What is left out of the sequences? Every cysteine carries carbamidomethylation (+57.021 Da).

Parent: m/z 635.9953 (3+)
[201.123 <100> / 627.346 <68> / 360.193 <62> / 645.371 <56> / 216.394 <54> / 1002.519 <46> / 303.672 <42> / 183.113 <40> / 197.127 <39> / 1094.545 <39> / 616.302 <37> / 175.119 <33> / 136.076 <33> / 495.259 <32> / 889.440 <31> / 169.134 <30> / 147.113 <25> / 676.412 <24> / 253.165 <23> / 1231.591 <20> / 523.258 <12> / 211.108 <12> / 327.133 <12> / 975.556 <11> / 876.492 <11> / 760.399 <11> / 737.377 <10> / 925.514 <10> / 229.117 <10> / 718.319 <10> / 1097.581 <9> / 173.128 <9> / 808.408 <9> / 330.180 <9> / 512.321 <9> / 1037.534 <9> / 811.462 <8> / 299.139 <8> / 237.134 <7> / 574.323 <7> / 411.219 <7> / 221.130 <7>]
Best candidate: EVVTFVHGQTAYQEAVK
Estimated confidence: secure
Formula: C86H132N22O27
Calculated mass: 1904.9632 Da
Share of listed intensity explained: 36%
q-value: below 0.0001
Measured neutral mass: 1904.964 Da
Matched peaks: y1 at 147.113, y5 at 574.323, y6 at 737.377, y7 at 808.408, y9 at 1037.534, y10 at 1094.545, y11 at 1231.591, y11(2+) at 616.302, b2 at 229.117, y6-H2O(2+) at 360.193, b2-H2O at 211.108, b4-H2O at 411.219, a2 at 201.123, imm. Y at 136.076

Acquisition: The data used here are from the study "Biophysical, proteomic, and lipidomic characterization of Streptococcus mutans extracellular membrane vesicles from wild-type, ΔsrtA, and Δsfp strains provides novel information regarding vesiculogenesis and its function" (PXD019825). The sample comes from Streptococcus mutans serotype C. Conditions of this sample: material: cytoplasmic membrane; medium: Terleckyj defined medium; genotype: wild type. The peptides result from digestion with trypsin. What were the spectra measured on? Q Exactive HF.